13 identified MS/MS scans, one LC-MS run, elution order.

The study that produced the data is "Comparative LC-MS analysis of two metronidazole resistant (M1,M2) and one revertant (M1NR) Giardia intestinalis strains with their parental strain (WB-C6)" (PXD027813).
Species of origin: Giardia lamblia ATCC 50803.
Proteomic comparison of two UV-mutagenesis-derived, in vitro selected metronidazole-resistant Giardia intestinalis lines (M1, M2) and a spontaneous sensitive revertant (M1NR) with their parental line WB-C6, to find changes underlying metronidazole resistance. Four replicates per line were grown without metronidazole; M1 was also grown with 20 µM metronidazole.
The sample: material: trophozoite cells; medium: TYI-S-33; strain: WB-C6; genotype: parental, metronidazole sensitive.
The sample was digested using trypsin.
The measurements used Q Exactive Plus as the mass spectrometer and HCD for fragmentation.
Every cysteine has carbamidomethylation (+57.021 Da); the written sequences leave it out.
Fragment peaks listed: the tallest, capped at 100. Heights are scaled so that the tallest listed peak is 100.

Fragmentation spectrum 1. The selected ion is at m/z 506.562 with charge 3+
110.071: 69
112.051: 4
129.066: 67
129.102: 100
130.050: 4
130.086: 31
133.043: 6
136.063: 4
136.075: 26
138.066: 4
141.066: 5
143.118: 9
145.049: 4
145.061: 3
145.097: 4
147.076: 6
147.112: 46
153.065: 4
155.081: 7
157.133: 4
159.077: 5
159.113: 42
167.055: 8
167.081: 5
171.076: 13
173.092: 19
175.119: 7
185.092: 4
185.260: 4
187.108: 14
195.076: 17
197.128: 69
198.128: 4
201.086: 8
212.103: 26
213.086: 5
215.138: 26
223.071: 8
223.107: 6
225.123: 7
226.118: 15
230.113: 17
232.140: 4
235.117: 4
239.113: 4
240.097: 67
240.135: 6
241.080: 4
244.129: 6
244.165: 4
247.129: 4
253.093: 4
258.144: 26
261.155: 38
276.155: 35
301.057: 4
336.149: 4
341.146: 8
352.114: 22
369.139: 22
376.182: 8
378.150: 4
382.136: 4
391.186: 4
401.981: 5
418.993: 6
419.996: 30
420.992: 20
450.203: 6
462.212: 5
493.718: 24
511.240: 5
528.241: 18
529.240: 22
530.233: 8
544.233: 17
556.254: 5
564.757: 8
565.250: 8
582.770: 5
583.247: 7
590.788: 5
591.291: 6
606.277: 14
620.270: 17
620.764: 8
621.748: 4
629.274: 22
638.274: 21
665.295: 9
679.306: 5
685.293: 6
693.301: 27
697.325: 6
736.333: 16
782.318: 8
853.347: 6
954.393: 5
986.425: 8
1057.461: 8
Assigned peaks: immonium H at 110.071, y1-18 at 129.102, y1-17 at 130.086, y1 at 147.112, a2 at 215.138, b2-18 at 225.123, y2-17 at 244.129, y2 at 261.155, y3 at 376.182, y9(2+) at 544.233, y5 at 606.277, b11-18(2+) at 620.270, b11-17(2+) at 620.764, b11(2+) at 629.274, y11(2+) at 638.274, b6-18 at 679.306, y6 at 693.301, b6 at 697.325
Leading candidate: ELSTHEQSTEDNK
Probability: 0.99
Alternatives: none
Formula: C60H96N18O28
Intensity explained: 33%
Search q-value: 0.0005

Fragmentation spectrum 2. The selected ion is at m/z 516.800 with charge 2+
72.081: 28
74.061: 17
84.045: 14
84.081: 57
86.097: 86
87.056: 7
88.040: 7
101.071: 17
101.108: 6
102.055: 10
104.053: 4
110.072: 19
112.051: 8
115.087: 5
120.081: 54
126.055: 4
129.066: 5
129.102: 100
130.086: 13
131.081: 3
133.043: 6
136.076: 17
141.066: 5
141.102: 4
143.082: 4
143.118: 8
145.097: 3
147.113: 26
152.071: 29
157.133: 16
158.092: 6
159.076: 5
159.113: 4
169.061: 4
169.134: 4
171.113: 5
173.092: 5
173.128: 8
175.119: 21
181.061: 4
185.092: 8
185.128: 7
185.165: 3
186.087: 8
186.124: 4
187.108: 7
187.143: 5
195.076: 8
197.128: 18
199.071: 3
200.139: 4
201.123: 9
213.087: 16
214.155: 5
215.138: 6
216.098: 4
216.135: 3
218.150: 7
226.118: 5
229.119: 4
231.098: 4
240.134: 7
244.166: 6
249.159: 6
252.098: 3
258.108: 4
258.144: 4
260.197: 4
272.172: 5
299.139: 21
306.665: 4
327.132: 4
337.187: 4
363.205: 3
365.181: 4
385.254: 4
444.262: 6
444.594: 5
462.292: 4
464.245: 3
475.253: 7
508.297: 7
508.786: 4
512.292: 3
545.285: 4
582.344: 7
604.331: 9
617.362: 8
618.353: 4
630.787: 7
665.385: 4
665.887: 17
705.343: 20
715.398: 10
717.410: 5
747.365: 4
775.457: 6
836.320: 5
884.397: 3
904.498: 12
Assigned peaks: immonium T at 74.061, immonium E-18 at 84.045, immonium K-17 at 84.081, immonium L/I at 86.097, a1 at 101.108, immonium E at 102.055, y1-18 at 129.102, y1-17 at 130.086, y1 at 147.113, b2-18 at 240.134, b2 at 258.144, y2 at 260.197, y4 at 462.292, y7 at 775.457, y8 at 904.498
Leading candidate: KEEAITTLK
Probability: 0.99
Alternatives: none
Formula: C45H81N11O16
Intensity explained: 36%
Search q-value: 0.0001

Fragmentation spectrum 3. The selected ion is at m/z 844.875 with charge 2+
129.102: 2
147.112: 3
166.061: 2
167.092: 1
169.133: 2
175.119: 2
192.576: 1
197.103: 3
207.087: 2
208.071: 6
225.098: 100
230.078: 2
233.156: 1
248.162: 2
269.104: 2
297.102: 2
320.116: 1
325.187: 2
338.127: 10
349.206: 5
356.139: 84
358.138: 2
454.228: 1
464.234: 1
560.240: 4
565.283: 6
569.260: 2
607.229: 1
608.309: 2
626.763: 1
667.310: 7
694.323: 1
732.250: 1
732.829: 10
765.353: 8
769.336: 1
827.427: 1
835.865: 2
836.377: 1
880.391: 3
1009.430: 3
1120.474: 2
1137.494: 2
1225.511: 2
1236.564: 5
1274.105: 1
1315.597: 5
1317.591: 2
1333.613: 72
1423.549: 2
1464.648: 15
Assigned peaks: y1-18 at 129.102, y1 at 147.112, a2 at 197.103, b2-18 at 207.087, b2 at 225.098, y2 at 248.162, int HM at 269.104, int PVQ at 325.187, b3-18 at 338.127, y3 at 349.206, b3 at 356.139, int PVQE at 454.228, y4 at 464.234, y10-18(2+) at 560.240, y5 at 565.283, int PVQED at 569.260, y12(2+) at 667.310, y6 at 694.323, y13(2+) at 732.829, y7 at 765.353, parent-18(2+) at 835.865, y8 at 880.391, y9 at 1009.430, y10-17 at 1120.474, y10 at 1137.494, b11 at 1225.511, y11 at 1236.564, y12-18 at 1315.597, y12 at 1333.613, y13 at 1464.648
Leading candidate: SHMPVQEDAETDTTK
Probability: 0.99
Alternatives: none
Formula: C68H109N19O29S
Intensity explained: 91%
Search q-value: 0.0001

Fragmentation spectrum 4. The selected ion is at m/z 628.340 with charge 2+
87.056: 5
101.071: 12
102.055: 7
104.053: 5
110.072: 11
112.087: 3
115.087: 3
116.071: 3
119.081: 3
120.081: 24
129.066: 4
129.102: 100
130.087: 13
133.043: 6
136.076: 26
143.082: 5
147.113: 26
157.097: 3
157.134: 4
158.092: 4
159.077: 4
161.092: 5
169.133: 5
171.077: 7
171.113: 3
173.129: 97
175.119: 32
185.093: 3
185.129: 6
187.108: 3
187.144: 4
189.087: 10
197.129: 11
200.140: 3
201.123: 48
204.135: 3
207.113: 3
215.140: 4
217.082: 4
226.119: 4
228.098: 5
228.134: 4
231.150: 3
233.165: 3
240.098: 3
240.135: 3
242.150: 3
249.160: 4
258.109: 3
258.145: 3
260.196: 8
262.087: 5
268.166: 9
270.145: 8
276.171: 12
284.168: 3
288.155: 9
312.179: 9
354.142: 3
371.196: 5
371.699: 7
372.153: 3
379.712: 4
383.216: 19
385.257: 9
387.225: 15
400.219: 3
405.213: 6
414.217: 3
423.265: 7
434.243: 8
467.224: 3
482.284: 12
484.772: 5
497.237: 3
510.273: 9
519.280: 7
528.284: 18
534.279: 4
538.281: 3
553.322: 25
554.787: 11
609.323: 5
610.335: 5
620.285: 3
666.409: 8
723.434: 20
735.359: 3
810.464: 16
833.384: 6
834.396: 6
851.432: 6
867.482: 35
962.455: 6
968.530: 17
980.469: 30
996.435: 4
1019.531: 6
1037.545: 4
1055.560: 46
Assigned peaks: immonium H at 110.072, immonium R-17 at 112.087, int LA-28 at 157.134, y1-17 at 158.092, int TG at 159.077, int ST-28 at 161.092, int ST-18 at 171.077, int GL at 171.113, a2 at 173.129, y1 at 175.119, int LA at 185.129, int ST at 189.087, b2 at 201.123, int SGL-18 at 240.135, int GLA at 242.150, int SGL at 258.145, b3-18 at 270.145, b3 at 288.155, y2 at 312.179, b4-18 at 371.196, y3 at 383.216, y9(2+) at 434.243, y4 at 482.284, y10(2+) at 484.772, y11-18(2+) at 519.280, y11(2+) at 528.284, y5 at 553.322, y6 at 666.409, y7 at 723.434, y8 at 810.464, y9 at 867.482, y10 at 968.530, y11-18 at 1037.545, y11 at 1055.560
Leading candidate: SISTGSGLAVAHR
Probability: 0.99
Alternatives: none
Formula: C52H90N18O18
Intensity explained: 49%
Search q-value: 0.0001
Probable co-eluting peptide: FKEQNADYLK, charge 2, m/z 628.32; its peaks: y1 at 147.113, y2 at 260.196, b2 at 276.171, b3 at 405.213, y5 at 609.323, b7 at 833.384, y7 at 851.432, y8 at 980.469

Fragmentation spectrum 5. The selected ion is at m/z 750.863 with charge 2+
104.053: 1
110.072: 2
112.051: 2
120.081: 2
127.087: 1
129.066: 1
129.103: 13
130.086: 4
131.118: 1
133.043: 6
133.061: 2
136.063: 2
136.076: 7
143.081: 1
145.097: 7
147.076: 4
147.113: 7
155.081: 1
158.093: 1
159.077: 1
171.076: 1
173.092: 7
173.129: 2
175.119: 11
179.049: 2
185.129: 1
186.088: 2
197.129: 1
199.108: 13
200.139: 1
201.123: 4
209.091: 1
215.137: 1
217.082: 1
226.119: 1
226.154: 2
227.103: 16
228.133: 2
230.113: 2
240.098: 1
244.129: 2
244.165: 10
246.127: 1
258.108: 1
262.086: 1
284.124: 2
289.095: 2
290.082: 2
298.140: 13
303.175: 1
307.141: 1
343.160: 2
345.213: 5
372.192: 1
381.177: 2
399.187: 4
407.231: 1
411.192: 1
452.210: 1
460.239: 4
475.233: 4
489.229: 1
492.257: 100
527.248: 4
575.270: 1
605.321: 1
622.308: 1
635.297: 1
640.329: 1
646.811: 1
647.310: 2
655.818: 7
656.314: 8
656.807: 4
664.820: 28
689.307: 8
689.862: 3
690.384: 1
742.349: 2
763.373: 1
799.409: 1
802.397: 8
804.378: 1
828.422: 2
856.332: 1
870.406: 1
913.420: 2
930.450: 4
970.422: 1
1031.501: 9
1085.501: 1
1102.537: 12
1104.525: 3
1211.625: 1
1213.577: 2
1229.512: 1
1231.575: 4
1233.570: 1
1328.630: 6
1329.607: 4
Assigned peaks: y1-18 at 129.103, y1-17 at 130.086, a2 at 145.097, y1 at 147.113, b2-18 at 155.081, b2 at 173.092, y2-18 at 226.154, y2 at 244.165, int PEA at 298.140, int IND at 343.160, y3 at 345.213, b4-18 at 381.177, b4 at 399.187, b5-18 at 452.210, y4 at 460.239, int PEATQ at 527.248, y5 at 575.270, int PEATQI at 640.329, y12-18(2+) at 655.818, y12-17(2+) at 656.314, y12(2+) at 664.820, y6 at 689.307, parent-17(2+) at 742.349, y7 at 802.397, y8-17 at 913.420, y8 at 930.450, y9 at 1031.501, y10-17 at 1085.501, y10 at 1102.537, y11-18 at 1213.577, y11 at 1231.575, y12 at 1328.630
Leading candidate: ATPEATQINDDTPK
Probability: 0.99
Alternatives: none
Formula: C62H101N17O26
Intensity explained: 42%
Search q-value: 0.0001

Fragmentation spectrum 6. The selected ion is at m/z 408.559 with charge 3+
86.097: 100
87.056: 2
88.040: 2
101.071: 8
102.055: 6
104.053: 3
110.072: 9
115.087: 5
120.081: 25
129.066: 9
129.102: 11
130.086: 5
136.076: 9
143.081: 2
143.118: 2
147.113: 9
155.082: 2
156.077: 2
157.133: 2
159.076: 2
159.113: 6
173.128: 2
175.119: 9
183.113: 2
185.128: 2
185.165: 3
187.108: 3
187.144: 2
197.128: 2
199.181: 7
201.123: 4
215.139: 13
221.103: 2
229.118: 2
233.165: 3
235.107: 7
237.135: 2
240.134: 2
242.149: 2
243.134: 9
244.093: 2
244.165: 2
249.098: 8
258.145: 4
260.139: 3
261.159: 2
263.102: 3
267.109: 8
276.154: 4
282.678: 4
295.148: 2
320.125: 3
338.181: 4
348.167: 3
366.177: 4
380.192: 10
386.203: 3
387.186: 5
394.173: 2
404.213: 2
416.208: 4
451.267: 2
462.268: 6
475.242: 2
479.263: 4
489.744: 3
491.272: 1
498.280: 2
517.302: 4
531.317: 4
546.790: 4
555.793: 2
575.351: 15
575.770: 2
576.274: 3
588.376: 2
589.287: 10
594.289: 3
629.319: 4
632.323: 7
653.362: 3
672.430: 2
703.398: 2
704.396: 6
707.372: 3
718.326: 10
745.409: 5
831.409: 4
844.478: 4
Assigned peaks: immonium L/I at 86.097, immonium D at 88.040, immonium Q at 101.071, immonium E at 102.055, immonium H at 110.072, y1-18 at 129.102, y1-17 at 130.086, y1 at 147.113, int LD-28 at 201.123, a2 at 215.139, int LD at 229.118, int HV at 237.135, b4(2+) at 240.134, int LQ at 242.149, b2 at 243.134, int EH-18 at 249.098, y2-18 at 258.145, int EH at 267.109, y2 at 276.154, int EHV-18 at 348.167, int EHV at 366.177, b3 at 380.192, y3-18 at 386.203, y3-17 at 387.186, y3 at 404.213, a4 at 451.267, b4 at 479.263, y8(2+) at 491.272, y4 at 517.302, y9-18(2+) at 546.790, y9(2+) at 555.793, y5 at 632.323, b6 at 707.372, y6 at 745.409, y7 at 844.478
Leading candidate: IEHVLDLQEK
Probability: 0.99
Alternatives: none
Formula: C54H90N14O18
Intensity explained: 54%
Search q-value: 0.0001
Probable co-eluting peptide: AGDFLENHYR, charge 3, m/z 407.86; its peaks: b2 at 129.066, y1 at 175.119, b3 at 244.093, y2 at 338.181, y3 at 475.242, y4 at 589.287, y5 at 718.326, y6 at 831.409

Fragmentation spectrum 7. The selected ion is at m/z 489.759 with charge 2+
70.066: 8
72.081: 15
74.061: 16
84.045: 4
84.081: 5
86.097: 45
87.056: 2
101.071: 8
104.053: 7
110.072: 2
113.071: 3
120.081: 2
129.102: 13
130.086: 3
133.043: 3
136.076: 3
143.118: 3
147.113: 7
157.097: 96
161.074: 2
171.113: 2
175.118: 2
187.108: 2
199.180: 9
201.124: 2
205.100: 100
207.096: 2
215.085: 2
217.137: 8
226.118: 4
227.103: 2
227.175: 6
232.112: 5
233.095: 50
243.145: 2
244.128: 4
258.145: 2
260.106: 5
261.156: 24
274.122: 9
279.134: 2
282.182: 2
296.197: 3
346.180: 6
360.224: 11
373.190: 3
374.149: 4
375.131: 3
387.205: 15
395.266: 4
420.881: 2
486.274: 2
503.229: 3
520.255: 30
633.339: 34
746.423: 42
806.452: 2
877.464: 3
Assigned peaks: immonium V at 72.081, a1 at 74.061, immonium K-17 at 84.081, immonium L/I at 86.097, immonium N at 87.056, immonium M at 104.053, y1-18 at 129.102, y1-17 at 130.086, immonium C(cam) at 133.043, y1 at 147.113, int II-28 at 199.180, a2 at 205.100, b2-18 at 215.085, int II at 227.175, int CV-28 at 232.112, b2 at 233.095, y2-18 at 243.145, y2-17 at 244.128, int CV at 260.106, y2 at 261.156, int IC at 274.122, b3 at 346.180, y3 at 360.224, int ICV at 373.190, int CVN at 374.149, int IIC at 387.205, int IICV at 486.274, y4-17 at 503.229, y4 at 520.255, y5 at 633.339, y6 at 746.423, y7 at 877.464
Leading candidate: TMIICVNK
Probability: 0.99
Alternatives: none
Formula: C41H75N11O12S2
Intensity explained: 73%
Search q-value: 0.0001

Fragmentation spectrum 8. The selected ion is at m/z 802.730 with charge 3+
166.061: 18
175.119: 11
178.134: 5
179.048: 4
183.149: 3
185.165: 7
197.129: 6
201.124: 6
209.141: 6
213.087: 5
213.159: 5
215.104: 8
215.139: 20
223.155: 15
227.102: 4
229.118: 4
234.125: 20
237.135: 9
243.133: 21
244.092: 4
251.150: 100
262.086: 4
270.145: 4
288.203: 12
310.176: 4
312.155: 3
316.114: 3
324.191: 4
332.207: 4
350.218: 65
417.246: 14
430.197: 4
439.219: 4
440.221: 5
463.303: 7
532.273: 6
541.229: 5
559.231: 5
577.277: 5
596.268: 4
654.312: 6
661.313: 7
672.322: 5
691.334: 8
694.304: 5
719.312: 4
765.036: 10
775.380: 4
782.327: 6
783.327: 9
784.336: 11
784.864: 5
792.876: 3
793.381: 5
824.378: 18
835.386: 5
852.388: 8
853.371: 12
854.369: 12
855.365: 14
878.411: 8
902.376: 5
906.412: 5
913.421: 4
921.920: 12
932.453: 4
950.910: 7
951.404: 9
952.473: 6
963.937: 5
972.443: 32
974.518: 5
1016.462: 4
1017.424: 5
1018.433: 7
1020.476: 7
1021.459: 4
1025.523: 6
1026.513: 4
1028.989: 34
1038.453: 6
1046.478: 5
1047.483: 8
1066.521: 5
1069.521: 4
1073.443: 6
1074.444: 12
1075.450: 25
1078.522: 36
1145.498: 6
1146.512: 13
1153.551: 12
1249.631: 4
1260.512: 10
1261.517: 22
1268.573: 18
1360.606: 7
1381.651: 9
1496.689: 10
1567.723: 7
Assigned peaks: y1 at 175.119, int VI-28 at 185.165, int IT-18 at 197.129, int DI-28 at 201.124, int HV-28 at 209.141, int VI at 213.159, int IT at 215.139, a2 at 223.155, int DI at 229.118, int HV at 237.135, int EL at 243.133, b2 at 251.150, y2 at 288.203, b3-18 at 332.207, b3 at 350.218, y3 at 417.246, b4 at 463.303, y4 at 532.273, y9(2+) at 577.277, y5 at 661.313, y11(2+) at 691.334, y20(3+) at 765.036, y6 at 824.378, y15(2+) at 878.411, y16(2+) at 921.920, y7 at 952.473, y17-17(2+) at 963.937, y17(2+) at 972.443, y18-17(2+) at 1020.476, b10 at 1025.523, y18(2+) at 1028.989, y8 at 1066.521, y19-18(2+) at 1069.521, y19(2+) at 1078.522, y9 at 1153.551, y10 at 1268.573, y11 at 1381.651, y12 at 1496.689, y13 at 1567.723
Leading candidate: LHVITSSTADIDSNKYEDELR
Probability: 0.99
Alternatives: none
Formula: C102H164N28O39
Intensity explained: 58%
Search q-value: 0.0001

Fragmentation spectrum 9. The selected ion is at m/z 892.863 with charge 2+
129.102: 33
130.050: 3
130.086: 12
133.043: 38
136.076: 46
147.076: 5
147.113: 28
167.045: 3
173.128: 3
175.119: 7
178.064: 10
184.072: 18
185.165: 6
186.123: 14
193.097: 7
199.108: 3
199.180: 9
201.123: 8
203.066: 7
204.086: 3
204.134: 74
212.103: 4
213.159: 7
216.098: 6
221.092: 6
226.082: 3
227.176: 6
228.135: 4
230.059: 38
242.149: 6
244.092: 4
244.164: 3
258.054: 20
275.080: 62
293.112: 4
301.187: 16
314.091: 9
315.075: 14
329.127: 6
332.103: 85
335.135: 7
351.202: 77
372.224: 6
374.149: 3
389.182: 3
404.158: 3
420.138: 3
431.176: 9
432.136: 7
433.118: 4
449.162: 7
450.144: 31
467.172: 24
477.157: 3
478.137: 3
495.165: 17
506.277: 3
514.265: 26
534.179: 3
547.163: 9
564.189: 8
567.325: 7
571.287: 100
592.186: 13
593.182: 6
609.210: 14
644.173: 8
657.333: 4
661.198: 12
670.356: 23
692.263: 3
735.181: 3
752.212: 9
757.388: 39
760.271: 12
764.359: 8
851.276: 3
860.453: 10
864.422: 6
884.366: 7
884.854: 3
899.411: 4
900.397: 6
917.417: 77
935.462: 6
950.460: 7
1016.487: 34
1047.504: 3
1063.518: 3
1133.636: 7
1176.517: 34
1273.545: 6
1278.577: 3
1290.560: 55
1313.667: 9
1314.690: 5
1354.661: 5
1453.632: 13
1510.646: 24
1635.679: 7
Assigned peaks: y1-18 at 129.102, y1-17 at 130.086, a1 at 133.043, immonium Y at 136.076, y1 at 147.113, y2-18 at 186.123, int GY-28 at 193.097, y2 at 204.134, int GY at 221.092, b2-17 at 258.054, b2 at 275.080, b3-18 at 314.091, b3-17 at 315.075, b3 at 332.103, int NGY at 335.135, y3 at 351.202, int NCV at 374.149, int CSVG at 404.158, int CVC at 420.138, a4 at 467.172, b4-18 at 477.157, b4-17 at 478.137, b4 at 495.165, y4 at 514.265, int NCVC at 534.179, y5 at 571.287, b5-17 at 592.186, b5 at 609.210, y6 at 670.356, b6-17 at 752.212, y7 at 757.388, b7-17 at 851.276, y8-18 at 899.411, y8-17 at 900.397, y8 at 917.417, y9 at 1016.487, y10 at 1176.517, y11-17 at 1273.545, y11 at 1290.560, y12 at 1453.632, y13 at 1510.646
Leading candidate: CNGYNCVCSVGYFGK
Probability: 0.99
Alternatives: none
Formula: C75H109N21O24S3
Intensity explained: 72%
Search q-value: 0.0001

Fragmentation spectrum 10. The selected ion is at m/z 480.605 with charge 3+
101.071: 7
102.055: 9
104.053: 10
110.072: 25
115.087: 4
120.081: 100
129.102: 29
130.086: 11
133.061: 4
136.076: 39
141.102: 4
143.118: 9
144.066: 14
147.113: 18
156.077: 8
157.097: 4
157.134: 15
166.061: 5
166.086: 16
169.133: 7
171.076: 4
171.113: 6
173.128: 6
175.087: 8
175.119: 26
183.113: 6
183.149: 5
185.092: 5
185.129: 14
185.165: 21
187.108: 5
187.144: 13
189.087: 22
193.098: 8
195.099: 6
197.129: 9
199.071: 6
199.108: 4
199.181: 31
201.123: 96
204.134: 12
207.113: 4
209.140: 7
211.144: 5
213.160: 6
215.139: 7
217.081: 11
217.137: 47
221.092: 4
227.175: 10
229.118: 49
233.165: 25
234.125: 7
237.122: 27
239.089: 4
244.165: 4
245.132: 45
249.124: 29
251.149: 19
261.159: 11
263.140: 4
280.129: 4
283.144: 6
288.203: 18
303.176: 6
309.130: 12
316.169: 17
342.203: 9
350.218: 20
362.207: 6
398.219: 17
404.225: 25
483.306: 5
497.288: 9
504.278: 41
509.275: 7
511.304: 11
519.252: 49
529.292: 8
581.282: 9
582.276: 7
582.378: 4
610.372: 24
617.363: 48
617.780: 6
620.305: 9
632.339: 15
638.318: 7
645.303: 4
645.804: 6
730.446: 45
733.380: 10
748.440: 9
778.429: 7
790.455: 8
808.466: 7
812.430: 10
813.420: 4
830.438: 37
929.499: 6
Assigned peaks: immonium Q at 101.071, immonium H at 110.072, immonium F at 120.081, y1 at 175.119, a2 at 233.165, b2 at 261.159, y2 at 303.176, int LHV at 350.218, int FLH at 398.219, y3 at 404.225, a4 at 483.306, int FLHV at 497.288, b4 at 511.304, y4 at 519.252, a5 at 582.378, b5 at 610.372, y5 at 632.339, y6 at 733.380, b7-18 at 790.455, b7 at 808.466, y7-18 at 812.430, y7-17 at 813.420, y7 at 830.438, y8 at 929.499
Leading candidate: LFLHVPTIDTQR
Probability: 0.99
Alternatives: none
Formula: C66H106N18O18
Intensity explained: 30%
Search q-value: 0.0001
Probable co-eluting peptide: DIIISELR, charge 2, m/z 479.78; its peaks: b2 at 229.118, y2 at 288.203, b3 at 342.203, y4 at 504.278, y5 at 617.363, y6 at 730.446

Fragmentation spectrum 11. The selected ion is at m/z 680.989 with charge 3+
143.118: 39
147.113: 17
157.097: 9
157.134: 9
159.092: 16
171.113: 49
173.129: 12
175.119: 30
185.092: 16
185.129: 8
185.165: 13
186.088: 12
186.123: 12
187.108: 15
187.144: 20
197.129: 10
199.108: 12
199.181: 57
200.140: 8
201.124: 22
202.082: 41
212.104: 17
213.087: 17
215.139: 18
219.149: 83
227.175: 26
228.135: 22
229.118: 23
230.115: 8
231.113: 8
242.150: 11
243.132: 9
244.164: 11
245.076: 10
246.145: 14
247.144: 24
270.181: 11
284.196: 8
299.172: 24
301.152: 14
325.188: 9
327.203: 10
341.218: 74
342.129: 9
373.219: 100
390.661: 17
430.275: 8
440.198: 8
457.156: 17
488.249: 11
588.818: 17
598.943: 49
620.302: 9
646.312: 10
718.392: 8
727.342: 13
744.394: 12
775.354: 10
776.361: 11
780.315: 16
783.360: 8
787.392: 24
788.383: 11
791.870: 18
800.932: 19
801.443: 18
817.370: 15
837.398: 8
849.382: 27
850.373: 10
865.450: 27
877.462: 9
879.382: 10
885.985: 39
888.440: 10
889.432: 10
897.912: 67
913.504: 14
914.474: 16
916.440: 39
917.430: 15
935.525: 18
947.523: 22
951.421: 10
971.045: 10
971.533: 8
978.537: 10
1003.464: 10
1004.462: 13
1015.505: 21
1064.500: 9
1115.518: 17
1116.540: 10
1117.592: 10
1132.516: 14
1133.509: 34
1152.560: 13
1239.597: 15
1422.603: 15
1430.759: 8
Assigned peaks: y1 at 175.119, a2 at 219.149, b2 at 247.144, int PDE at 342.129, y3 at 373.219, int PDED at 457.156, y4 at 488.249, y16(3+) at 598.943, y11(2+) at 620.302, y13(2+) at 727.342, y14-17(2+) at 783.360, y7 at 787.392, y14(2+) at 791.870, y15(2+) at 849.382, y16(2+) at 897.912, y8 at 916.440, y9 at 1015.505, y10 at 1152.560, y11 at 1239.597, b13-18 at 1422.603
Leading candidate: VFPDEDVSHVEGEIDPTR
Probability: 0.99
Alternatives: none
Formula: C88H133N23O33
Intensity explained: 31%
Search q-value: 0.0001
Probable co-eluting peptide: LLEDLEQEVDR, charge 2, m/z 679.84; its peaks: b2 at 227.175, y5 at 646.312, y6 at 775.354, y7 at 888.440, y8 at 1003.464, y9 at 1132.516

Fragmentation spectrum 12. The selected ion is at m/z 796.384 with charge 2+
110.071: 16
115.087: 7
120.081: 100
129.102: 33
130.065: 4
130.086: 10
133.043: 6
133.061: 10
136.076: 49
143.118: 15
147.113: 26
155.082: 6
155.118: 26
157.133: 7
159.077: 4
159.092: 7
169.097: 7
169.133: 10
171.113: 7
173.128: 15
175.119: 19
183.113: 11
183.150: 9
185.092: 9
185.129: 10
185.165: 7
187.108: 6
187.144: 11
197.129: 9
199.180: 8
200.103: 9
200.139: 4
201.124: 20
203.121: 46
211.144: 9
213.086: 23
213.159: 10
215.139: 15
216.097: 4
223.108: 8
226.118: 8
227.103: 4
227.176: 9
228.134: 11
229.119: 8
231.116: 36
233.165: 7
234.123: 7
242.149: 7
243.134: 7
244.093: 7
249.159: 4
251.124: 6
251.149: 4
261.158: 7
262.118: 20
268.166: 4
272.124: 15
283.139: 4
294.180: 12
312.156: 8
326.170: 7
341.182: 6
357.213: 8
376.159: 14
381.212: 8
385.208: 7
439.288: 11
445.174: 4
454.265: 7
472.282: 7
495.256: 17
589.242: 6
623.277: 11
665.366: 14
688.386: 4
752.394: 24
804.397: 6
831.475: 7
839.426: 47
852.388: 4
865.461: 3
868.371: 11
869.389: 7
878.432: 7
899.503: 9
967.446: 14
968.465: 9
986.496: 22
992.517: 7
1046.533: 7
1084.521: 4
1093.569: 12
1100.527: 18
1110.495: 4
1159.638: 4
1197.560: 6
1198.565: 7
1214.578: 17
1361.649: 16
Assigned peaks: immonium F at 120.081, y1-18 at 129.102, y1-17 at 130.086, y1 at 147.113, a2 at 203.121, b2 at 231.116, y2 at 294.180, int FNN at 376.159, y3 at 381.212, y4 at 495.256, b5-17 at 589.242, y6 at 665.366, y7 at 752.394, y8 at 839.426, y9 at 986.496, y10 at 1100.527, y11-17 at 1197.560, y11-17 isotope at 1198.565, y11 at 1214.578, y12 at 1361.649
Leading candidate: VMFNNFSSGINSFK
Probability: 0.99
Alternatives: none
Formula: C72H106N18O21S
Intensity explained: 40%
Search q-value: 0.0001

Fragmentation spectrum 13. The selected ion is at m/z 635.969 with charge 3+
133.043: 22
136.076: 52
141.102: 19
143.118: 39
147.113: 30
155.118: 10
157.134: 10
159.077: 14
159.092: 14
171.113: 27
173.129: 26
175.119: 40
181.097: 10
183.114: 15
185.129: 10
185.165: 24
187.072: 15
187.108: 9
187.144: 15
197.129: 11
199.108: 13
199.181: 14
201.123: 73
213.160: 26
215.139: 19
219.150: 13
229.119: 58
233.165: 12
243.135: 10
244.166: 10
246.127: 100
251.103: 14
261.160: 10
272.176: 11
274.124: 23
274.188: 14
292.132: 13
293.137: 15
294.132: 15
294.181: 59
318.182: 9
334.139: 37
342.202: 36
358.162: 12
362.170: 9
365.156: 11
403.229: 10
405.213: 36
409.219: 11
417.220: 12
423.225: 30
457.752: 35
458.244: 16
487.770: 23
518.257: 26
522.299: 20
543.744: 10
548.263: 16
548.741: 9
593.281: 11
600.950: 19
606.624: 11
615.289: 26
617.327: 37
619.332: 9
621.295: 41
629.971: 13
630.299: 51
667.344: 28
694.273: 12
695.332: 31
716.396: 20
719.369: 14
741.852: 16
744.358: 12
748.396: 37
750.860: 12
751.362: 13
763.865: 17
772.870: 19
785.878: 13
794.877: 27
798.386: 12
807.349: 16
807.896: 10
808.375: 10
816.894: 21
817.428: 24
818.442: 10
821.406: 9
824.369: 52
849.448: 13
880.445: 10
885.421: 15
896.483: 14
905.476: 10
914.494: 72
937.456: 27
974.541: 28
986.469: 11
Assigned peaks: immonium Y at 136.076, y1 at 147.113, b2 at 159.077, y6-17 at 593.281, parent-18(3+) at 629.971, parent-17(3+) at 630.299, y7 at 667.344, b6 at 694.273, y8 at 798.386, b7 at 807.349, y15-18(2+) at 807.896, y15-17(2+) at 808.375, y15(2+) at 816.894, y9 at 885.421, y10 at 986.469
Leading candidate: TGDEQYILTSMGTFAGSK
Probability: 0.90
Alternatives: none
Formula: C82H128N20O30S
Intensity explained: 14%
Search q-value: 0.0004